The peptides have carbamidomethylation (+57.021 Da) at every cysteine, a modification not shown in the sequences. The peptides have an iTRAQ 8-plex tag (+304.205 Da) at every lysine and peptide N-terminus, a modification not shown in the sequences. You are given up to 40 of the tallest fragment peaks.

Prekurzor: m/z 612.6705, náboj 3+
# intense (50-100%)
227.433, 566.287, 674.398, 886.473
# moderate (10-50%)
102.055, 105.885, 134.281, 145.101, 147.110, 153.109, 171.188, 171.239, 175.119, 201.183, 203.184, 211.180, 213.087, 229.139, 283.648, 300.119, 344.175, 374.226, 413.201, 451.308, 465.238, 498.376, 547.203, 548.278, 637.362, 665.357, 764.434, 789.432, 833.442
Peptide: CTVVSVPDSLLWR [0.99]
PTMs: only the fixed ones
Molecular formula: C75[13C]7H134N21[15N]O23S
Precursor mass error: -1.2 ppm
Explained intensity: 62%
Cleavages seen: 8 of 12
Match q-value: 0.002
Residues the ladder does not order: S5-V6, S9-W12
Annotation: 175.119 y1 | 213.087 internal PD | 300.119 internal PDS | 344.175 y2-NH3 | 413.201 internal PDSL | 465.238 b1 | 548.278 b2-H2O | 566.287 b2 | 637.362 a3 | 665.357 b3 | 674.398 y5 | 764.434 b4 | 789.432 y6 | 833.442 b5-H2O | 886.473 y7

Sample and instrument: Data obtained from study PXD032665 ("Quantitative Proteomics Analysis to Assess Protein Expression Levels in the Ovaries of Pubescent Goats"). The sample was prepared from Capra hircus. The enzyme used for digestion was trypsin. Acquisition instrument: Q Exactive HF.